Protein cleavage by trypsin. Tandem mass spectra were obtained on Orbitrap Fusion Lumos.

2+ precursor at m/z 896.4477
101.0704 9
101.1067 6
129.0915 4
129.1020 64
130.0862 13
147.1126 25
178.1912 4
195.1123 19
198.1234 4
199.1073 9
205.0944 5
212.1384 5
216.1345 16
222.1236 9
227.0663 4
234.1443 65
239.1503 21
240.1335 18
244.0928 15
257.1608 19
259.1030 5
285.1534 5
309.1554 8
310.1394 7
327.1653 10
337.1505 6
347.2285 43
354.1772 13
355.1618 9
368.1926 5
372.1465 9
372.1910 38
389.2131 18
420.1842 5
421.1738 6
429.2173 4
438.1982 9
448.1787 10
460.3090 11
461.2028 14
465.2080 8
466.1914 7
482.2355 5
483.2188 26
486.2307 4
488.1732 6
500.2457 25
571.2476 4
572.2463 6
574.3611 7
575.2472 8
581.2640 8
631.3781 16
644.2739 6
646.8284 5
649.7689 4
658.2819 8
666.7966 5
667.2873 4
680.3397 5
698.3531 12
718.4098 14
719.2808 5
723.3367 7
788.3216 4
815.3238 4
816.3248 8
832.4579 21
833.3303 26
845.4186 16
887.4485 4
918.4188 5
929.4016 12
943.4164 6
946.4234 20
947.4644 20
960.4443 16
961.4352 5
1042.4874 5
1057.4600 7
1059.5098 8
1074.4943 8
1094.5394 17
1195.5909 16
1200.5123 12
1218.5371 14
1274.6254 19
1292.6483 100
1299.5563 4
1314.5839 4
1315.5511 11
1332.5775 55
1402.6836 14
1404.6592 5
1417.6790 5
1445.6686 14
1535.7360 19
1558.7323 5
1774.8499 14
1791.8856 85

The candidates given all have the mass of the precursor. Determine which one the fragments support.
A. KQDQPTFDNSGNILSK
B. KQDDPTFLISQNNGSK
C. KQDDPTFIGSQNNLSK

Candidate A: KQDQPTFDNSGNILSK. Matches among the b and y ions: 28 for A, 6 for B and 9 for C.

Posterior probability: 99%
Peak annotations:
* 147.1126 = y1
* 234.1443 = y2
* 347.2285 = y3
* 460.3090 = y4
* 574.3611 = y5
* 631.3781 = y6
* 718.4098 = y7
* 832.4579 = y8
* 947.4644 = y9
* 1094.5394 = y10
* 1195.5909 = y11
* 1292.6483 = y12
* 646.8284 = y12++
* 1535.7360 = y14
* 257.1608 = b2
* 372.1910 = b3
* 500.2457 = b4
* 698.3531 = b6
* 845.4186 = b7
* 960.4443 = b8
* 1074.4943 = b9
* 581.2640 = b10++
* 1218.5371 = b11
* 1332.5775 = b12
* 666.7966 = b12++
* 1445.6686 = b13
* 723.3367 = b13++
* 1558.7323 = b14
* 129.1020 = y1-H2O
* 130.0862 = y1-NH3
* 216.1345 = y2-H2O
* 1274.6254 = y12-H2O
* 1402.6836 = y13-H2O
* 239.1503 = b2-H2O
* 240.1335 = b2-NH3
* 354.1772 = b3-H2O
* 355.1618 = b3-NH3
* 482.2355 = b4-H2O
* 483.2188 = b4-NH3
* 680.3397 = b6-H2O
* 943.4164 = b8-NH3
* 1057.4600 = b9-NH3
* 1200.5123 = b11-H2O
* 1314.5839 = b12-H2O
* 1315.5511 = b12-NH3
* 658.2819 = b12-NH3++
* 101.1067 = a1
* 1417.6790 = a13
* 887.4485 = precursor-H2O++
* 1791.8856 = precursor
* 199.1073 = internal PT
* 244.0928 = internal QD
* 259.1030 = internal NSG
* 285.1534 = internal GNI
* 309.1554 = internal QPT-H2O
* 327.1653 = internal QPT
* 461.2028 = internal PTFD
* 575.2472 = internal PTFDN
* 101.0704 = Imm-Q